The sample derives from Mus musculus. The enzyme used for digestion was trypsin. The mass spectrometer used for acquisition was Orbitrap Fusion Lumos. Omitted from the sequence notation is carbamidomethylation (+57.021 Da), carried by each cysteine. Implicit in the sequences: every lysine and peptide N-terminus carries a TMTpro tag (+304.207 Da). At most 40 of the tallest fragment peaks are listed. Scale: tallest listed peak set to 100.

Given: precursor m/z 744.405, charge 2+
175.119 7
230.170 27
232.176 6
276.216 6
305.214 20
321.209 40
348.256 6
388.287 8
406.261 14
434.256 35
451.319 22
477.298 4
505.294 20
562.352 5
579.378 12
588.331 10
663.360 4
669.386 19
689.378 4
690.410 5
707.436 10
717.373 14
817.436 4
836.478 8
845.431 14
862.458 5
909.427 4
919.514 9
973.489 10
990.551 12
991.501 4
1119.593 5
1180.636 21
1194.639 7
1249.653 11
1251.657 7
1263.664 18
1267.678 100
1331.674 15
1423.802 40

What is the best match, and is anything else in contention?
EAM(ox)EQQK
Match confidence: 99%

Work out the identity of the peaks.
305.214 = intact tag, 406.261 = a1, 434.256 = b1, 451.319 = y1, 477.298 = a2, 505.294 = b2, 562.352 = y2-NH3, 579.378 = y2, 588.331 = b3-CH4SO, 690.410 = y3-NH3, 707.436 = y3, 717.373 = b4-CH4SO, 836.478 = y4, 845.431 = b5-CH4SO, 909.427 = b5, 919.514 = y5-CH4SO, 973.489 = b6-CH4SO, 990.551 = y6-CH4SO

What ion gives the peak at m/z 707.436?
The peak at m/z 707.436 is the ion y3, which here means the last 3 residues (QQK), charge 1+.

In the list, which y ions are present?
y1, y2, y3 and y4.

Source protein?
Ribosome-binding protein 1 (Rrbp1, Q99PL5), residues 1208 to 1214.

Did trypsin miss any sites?
None were missed.